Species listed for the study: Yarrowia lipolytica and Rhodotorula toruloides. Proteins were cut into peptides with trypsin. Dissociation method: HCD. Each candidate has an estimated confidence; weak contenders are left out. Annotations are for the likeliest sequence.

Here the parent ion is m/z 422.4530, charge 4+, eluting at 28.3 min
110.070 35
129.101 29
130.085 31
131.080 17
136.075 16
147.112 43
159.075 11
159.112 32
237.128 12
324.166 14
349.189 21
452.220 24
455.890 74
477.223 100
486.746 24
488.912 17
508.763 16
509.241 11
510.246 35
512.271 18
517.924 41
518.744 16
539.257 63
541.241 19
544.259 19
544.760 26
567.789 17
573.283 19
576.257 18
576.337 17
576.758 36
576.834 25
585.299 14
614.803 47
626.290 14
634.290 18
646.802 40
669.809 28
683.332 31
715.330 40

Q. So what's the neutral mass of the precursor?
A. The neutral mass is 1685.783 Da, from (m/z − 1.00728) × 4.

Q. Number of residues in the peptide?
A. 15 amino acid residues.

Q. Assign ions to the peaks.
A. y1 +K = 147.112, y3 +AM = 349.189, y8++ = 452.220, y9++ +L = 508.763, y10++ +E = 573.283, y11++ +M(ox) = 646.802, y12++ +H = 715.330, y12+++ = 477.223, y13+++ +V = 510.246, y14+++ +S = 539.257, b2 +AS = 159.075, b12++ = 669.809, y1-H2O = 129.101, y1-NH3 = 130.085, y11-CH4SO++ = 614.803, y12-CH4SO++ = 683.332, a2 = 131.080, internal SVH = 324.166, imm. H = 110.070

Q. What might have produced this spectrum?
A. ASVHM(ox)ELGRPEDAMK
Probability correct: 0.99

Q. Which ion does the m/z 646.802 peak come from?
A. m/z 646.802 represents y11++, namely the last 11 residues (MELGRPEDAMK), charge 2+.